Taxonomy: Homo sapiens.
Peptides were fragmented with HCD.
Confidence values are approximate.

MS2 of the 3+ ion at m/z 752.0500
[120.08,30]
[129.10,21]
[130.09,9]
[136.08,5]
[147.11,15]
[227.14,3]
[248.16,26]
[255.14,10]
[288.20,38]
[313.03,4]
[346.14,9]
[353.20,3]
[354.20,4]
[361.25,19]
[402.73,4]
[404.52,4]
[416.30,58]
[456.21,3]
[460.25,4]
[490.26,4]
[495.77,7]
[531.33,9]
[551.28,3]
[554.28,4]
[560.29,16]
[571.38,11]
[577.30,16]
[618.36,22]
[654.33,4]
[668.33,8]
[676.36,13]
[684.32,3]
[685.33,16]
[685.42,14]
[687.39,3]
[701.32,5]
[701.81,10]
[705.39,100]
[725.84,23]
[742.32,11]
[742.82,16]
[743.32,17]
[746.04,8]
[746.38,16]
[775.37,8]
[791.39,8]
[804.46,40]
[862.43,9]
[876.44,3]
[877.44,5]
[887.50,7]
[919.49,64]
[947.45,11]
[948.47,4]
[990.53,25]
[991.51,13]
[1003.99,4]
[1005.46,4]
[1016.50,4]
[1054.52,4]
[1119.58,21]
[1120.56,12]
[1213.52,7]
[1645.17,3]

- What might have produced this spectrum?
  (carb)-VDVKKSKFC(cam)EADVSSDLRK
Certainty: 90%

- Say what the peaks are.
  120.08 imm. F, 129.10 y1-H2O, 130.09 y1-NH3, 147.11 y1, 353.20 y6^2+, 402.73 y7^2+, 416.30 y3, 460.25 y8^2+, 495.77 y9^2+, 531.33 y4, 551.28 y10-H2O^2+, 560.29 y10^2+, 618.36 y5, 687.39 y6-H2O, 705.39 y6, 746.38 precursor-NH3^3+, 804.46 y7, 862.43 b15^2+, 876.44 y15-H2O^2+, 919.49 y8, 990.53 y9, 1054.52 b18^2+, 1119.58 y10

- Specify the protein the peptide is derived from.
  Putative histone PARylation factor 1-like (A8MVJ9), residues 22 to 40.

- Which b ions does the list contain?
  b15 and b18.

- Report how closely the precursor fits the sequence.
  Expected m/z 752.0547; deviation -6.3 ppm.

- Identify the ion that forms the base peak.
  The signal at m/z 705.39 corresponds to y6, namely the last 6 residues (SSDLRK), charge 1+.